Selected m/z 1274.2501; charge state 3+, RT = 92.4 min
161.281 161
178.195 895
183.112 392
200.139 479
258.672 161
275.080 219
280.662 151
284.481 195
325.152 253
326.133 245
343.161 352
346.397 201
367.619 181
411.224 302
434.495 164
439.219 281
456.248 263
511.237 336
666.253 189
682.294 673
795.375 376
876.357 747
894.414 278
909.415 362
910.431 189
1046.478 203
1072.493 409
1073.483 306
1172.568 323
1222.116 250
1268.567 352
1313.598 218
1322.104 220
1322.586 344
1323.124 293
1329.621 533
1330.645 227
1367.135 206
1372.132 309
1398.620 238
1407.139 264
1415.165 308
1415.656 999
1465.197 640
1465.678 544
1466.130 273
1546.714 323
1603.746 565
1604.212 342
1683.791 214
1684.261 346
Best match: QVDLC(cam)NYVSVNGATAHPH(cam)IENDGTVYNIGNC(cam)FGK
Probability: 30%
Measured neutral mass: 3819.728 Da
Ions assigned: a2 200.139 | b3-H2O 325.152 | b3-NH3 326.133 | b3 343.161 | b4-NH3 439.219 | b4 456.248 | y4 511.237 | y6 682.294 | y7 795.375 | b7-NH3 876.357 | y8 909.415 | y18^2 1046.478 | y9 1072.493 | precursor-NH3^3 1268.567 | y24-NH3^2 1313.598 | y24^2 1322.104 | y12 1329.621 | y26^2 1415.165 | y26^2 M+1 1415.656

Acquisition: Organism(s): Homo sapiens. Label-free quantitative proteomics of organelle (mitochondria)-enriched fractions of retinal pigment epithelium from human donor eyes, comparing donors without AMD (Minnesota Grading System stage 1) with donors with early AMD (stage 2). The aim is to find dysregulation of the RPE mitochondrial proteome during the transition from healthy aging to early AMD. Digestion: trypsin. The experiment used Orbitrap Fusion Lumos as its mass spectrometer.